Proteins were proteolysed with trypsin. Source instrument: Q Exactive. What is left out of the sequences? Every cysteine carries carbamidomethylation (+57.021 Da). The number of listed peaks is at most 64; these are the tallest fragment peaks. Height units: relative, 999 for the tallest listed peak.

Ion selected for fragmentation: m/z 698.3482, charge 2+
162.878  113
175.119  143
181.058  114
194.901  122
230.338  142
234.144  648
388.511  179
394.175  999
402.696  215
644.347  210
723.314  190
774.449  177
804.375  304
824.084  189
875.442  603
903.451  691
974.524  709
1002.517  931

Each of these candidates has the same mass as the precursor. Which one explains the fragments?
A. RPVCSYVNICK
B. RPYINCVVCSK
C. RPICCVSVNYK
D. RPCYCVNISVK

B fits best.

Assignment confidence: high
Peaks accounted for: 234.144 (y2); 394.175 (y3); 644.347 (b5); 804.375 (b6); 402.696 (b6++); 903.451 (b7); 1002.517 (b8); 974.524 (a8)